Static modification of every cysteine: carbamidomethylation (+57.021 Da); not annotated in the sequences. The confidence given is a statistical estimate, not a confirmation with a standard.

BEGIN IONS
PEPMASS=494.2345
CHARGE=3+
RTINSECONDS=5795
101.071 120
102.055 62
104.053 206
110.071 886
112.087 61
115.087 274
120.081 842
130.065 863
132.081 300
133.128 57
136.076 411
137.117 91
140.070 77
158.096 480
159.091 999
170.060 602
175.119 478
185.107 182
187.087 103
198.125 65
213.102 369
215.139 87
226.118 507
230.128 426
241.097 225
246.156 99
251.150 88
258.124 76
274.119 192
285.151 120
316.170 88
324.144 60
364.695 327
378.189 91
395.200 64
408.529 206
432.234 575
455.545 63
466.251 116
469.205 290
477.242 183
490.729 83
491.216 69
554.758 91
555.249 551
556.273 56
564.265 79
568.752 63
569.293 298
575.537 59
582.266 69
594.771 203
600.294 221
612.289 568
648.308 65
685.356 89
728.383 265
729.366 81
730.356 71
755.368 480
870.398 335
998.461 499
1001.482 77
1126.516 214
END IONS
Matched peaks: [(175.119, "y1 +R"), (246.156, "y2 +A"), (432.234, "y3 +W"), (569.293, "y4 +H"), (285.151, "y4(2+)"), (755.368, "y5 +W"), (378.189, "y5(2+)"), (870.398, "y6 +D"), (998.461, "y7 +Q"), (1126.516, "y8 +Q"), (612.289, "y9(2+) +P"), (408.529, "y9(3+)"), (258.124, "b2 +WA"), (490.729, "y7-H2O(2+)"), (491.216, "y7-NH3(2+)"), (554.758, "y8-H2O(2+)"), (555.249, "y8-NH3(2+)"), (230.128, "a2"), (198.125, "internal PQ-CO"), (226.118, "internal PQ"), (324.144, "internal WH"), (469.205, "internal PQQD"), (101.071, "immonium Q"), (110.071, "immonium H"), (112.087, "immonium R-NH3"), (159.091, "immonium W")]
Candidates:
1) WAPQQDWHWAR 99%
PTMs: none | Intensity explained: 52% | Protein's organism: Homo sapiens | Neutral mass: 1479.682 Da | Residues the ladder does not order: W1-A2

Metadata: Derived from Homo sapiens. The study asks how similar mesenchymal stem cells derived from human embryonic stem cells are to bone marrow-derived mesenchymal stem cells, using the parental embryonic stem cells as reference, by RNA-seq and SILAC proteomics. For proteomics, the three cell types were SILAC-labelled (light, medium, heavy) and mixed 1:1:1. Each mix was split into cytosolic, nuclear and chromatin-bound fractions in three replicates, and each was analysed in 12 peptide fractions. Sample details: material: cultured cells; method: SILAC triplex (light, medium, heavy), Q Exactive HCD DDA; mixed cell types: embryonic stem cells, embryonic stem cell-derived MSC, bone marrow-derived MSC; extract: chromatin-bound protein fraction; fraction: 8. Protease used: trypsin. The method of fragmentation was HCD.